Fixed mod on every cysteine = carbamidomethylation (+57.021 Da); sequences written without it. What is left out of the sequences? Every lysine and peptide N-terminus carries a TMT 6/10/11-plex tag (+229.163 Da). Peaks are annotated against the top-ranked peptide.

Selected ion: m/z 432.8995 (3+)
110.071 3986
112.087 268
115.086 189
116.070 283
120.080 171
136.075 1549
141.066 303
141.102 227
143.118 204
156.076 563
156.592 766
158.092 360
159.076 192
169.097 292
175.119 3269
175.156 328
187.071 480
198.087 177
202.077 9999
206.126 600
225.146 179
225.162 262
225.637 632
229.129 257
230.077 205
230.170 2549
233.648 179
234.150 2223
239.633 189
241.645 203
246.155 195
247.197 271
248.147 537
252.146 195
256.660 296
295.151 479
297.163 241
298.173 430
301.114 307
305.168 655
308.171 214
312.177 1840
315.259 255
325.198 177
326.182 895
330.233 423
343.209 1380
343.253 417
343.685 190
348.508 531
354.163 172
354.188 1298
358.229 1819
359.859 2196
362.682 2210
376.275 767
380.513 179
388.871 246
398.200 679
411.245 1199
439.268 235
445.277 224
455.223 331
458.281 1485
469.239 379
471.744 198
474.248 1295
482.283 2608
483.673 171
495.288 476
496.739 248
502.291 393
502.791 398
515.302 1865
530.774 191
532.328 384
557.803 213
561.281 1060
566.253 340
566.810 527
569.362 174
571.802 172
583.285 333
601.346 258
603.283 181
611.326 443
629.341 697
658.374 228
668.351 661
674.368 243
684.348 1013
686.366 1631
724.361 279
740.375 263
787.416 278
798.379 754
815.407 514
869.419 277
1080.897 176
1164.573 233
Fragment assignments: 175.119 = y1 +R | 312.177 = y2 +H | 156.592 = y2^2 | 411.245 = y3 +V | 206.126 = y3^2 | 482.283 = y4 +A | 241.645 = y4^2 | 611.326 = y5 +E | 668.351 = y6 +G | 343.253 = b1 +I | 458.281 = b2 +D | 515.302 = b3 +G | 629.341 = b4 +N | 686.366 = b5 +G | 815.407 = b6 +E | 158.092 = y1-NH3 | 295.151 = y2-NH3 | 297.163 = y5-H2O^2 | 798.379 = b6-NH3 | 869.419 = b7-NH3 | 315.259 = a1 | 601.346 = a4 | 658.374 = a5 | 787.416 = a6 | 301.114 = int NGE | 308.171 = int AVH | 110.071 = imm(H) | 112.087 = imm(R-NH3) | 230.170 = whole tag
Sequences that fit: {"IDGNGEAVHR": 0.99}
Modified residues: only the fixed ones
Formula: C51[13C]4H90N17[15N]O18
Calculated mass: 1295.6785 Da
Error: -1.4 ppm
Share of listed intensity explained: 39%
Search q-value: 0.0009
Observed mass: 1295.677 Da
Cleavage: one end was not made by the enzyme
Residues whose order the peaks leave open: none

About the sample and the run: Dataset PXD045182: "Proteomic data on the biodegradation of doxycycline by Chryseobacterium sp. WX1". The material is from Chryseobacterium sp. P567. Conditions of this sample: strain: WX1; material: cells; time: 24 h; medium: doxycycline degradation medium. The protease used was trypsin. The instrument was Orbitrap Exploris 480, and the fragmentation method was HCD.